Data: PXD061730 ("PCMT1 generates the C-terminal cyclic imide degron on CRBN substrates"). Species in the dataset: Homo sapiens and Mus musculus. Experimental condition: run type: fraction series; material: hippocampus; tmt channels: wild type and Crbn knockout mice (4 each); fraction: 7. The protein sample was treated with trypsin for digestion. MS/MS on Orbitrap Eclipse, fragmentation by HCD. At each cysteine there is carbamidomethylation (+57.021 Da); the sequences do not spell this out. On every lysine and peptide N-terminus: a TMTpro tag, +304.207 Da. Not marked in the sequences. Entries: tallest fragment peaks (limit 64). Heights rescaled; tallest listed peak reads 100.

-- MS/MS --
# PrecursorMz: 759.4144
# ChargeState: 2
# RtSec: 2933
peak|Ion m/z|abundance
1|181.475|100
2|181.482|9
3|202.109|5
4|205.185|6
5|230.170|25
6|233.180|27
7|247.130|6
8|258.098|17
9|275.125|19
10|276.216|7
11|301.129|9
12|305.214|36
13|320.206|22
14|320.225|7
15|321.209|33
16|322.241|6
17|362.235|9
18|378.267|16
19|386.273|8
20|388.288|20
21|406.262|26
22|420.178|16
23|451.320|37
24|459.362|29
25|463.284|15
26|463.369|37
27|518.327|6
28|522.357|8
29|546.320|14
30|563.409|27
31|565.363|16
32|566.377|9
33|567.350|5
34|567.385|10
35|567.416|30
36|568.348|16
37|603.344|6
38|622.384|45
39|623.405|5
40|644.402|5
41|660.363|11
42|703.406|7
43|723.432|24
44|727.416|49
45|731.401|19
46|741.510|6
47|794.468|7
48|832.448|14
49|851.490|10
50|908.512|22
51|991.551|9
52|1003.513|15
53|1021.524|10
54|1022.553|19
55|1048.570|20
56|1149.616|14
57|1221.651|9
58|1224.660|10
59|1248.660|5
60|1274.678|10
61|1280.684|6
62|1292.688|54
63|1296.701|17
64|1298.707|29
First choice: TGM[Oxidation]GGATGNK (firm)
Calculated monoisotopic mass: 1516.8165 Da; Share of listed intensity explained: 36%; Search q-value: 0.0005; Precursor neutral mass: 1516.814 Da
What each peak is:
451.320 → y1 +K
565.363 → y2 +N
622.384 → y3 +G
723.432 → y4 +T
794.468 → y5 +A
851.490 → y6 +G
908.512 → y7 +G
406.262 → b1 +T
463.284 → b2 +G
991.551 → y8-64
1048.570 → y9-64
546.320 → b3-64
603.344 → b4-64
660.363 → b5-64
731.401 → b6-64
832.448 → b7-64
1003.513 → b9-64
378.267 → a1
727.416 → precursor-64(2+)
305.214 → cleaved tag